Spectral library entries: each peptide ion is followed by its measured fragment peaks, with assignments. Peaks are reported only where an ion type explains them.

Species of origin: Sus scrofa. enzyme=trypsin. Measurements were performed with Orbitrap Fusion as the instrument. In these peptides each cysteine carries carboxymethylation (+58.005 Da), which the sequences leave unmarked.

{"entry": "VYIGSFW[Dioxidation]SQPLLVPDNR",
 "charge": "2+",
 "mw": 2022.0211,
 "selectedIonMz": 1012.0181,
 "ions": [[175.118, 4, "y(1)"], [235.143, 10, "a(2)"], [263.139, 8, "b(2)"], [289.161, 29, "y(2)"], [501.242, 100, "y(4)"], [600.310, 28, "y(5)"], [649.340, 3, "b(6)-H2O"], [713.391, 8, "y(6)"], [923.529, 43, "y(8)"], [1051.592, 5, "y(9)"], [1082.504, 3, "b(9)-H2O"], [1100.491, 7, "b(9)"], [1138.612, 8, "y(10)"], [1339.659, 3, "y(11)-NH3"], [1340.663, 4, "y(11)-NH3 13C"], [1356.682, 7, "y(11)"], [1503.777, 3, "y(12)"], [1504.777, 6, "b(13)-H2O"], [1647.817, 7, "y(14)"]]}
Conf.: highly likely